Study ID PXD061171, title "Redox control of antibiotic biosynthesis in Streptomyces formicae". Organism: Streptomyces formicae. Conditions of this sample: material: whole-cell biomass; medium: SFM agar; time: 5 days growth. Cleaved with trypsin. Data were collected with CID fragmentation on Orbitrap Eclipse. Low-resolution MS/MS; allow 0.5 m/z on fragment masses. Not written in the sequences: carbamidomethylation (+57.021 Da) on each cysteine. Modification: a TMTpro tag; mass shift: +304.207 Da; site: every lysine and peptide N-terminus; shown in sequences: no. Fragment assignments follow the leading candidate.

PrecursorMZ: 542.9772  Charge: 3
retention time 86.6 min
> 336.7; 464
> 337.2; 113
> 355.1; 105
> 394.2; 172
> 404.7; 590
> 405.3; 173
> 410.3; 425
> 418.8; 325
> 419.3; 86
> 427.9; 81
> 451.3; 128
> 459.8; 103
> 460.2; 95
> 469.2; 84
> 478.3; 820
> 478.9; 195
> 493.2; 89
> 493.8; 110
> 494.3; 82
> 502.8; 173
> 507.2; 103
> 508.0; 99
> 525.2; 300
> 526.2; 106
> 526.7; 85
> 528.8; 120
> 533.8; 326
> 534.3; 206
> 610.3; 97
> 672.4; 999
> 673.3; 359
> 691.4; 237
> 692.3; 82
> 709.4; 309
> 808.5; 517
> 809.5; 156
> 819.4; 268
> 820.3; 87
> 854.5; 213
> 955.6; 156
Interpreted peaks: 672.4 [y6] | 336.7 [y6++] | 819.4 [y7 +F] | 410.3 [y7++] | 459.8 [y8++ +V] | 610.3 [b3 +FTG] | 709.4 [b4 +V] | 808.5 [b5 +V] | 955.6 [b6 +F] | 478.3 [b6++] | 526.7 [b7++ +P] | 691.4 [b4-H2O] | 525.2 [a2] | 673.3 [y6 isotope] | 692.3 [b4-H2O isotope] | 809.5 [b5 isotope] | 820.3 [y7 isotope]
Top candidate: FTGVVFPGETLR
Match confidence: fairly confident
Could also be: none
PTMs: only the fixed ones
Molecular formula: C70[13C]7H120N16[15N]2O20
Calculated monoisotopic mass: 1625.9102 Da
Error: -0.3 ppm
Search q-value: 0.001
Protein: Putative (R)-specific enoyl-CoA hydratase (KY5_2366c, A0A291Q7H6)
Protein positions: 240-251
Order not shown by the fragments: F1-G3, G8-R12